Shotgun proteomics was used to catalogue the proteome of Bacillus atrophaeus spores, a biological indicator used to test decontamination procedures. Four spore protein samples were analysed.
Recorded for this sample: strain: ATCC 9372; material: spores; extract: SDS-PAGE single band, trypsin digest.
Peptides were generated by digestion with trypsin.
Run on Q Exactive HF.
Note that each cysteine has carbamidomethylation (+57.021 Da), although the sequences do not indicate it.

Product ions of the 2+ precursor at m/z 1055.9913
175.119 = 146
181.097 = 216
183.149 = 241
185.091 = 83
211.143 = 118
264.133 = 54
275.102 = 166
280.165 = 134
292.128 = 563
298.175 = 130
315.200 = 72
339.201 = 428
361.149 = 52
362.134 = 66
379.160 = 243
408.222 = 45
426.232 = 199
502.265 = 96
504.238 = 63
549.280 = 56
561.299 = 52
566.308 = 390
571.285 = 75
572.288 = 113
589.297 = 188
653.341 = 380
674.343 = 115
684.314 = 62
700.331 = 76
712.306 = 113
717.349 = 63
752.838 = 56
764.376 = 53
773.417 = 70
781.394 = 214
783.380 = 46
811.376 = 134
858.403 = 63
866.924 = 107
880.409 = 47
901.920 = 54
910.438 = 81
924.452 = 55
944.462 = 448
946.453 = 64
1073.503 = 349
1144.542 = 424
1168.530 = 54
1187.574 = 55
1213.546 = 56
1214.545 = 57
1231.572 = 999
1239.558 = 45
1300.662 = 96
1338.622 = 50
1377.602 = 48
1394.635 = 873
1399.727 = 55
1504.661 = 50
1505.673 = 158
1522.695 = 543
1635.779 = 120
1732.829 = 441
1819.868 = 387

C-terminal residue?
Arginine, i.e. R.

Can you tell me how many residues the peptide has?
Number of residues: 17.

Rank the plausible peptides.
YQSPIQYSAEYQSPFFR (confidence 0.90)

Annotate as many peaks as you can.
175.119: y1
566.308: y4
653.341: y5
781.394: y6
944.462: y7
1073.503: y8
1144.542: y9
1231.572: y10
1394.635: y11
1522.695: y12
1635.779: y13
1732.829: y14
866.924: y14++
1819.868: y15
910.438: y15++
292.128: b2
379.160: b3
589.297: b5
717.349: b6
549.280: y4-NH3
764.376: y6-NH3
1214.545: y10-NH3
1377.602: y11-NH3
1505.673: y12-NH3
752.838: y12-H2O++
858.403: y14-NH3++
901.920: y15-NH3++
275.102: b2-NH3
361.149: b3-H2O
362.134: b3-NH3
571.285: b5-H2O
700.331: b6-NH3
264.133: a2
561.299: a5
183.149: PI-CO internal
185.091: SP internal
211.143: PI internal
280.165: SPI-H2O internal
298.175: SPI internal
339.201: PIQ internal
426.232: QSPI internal
502.265: PIQY internal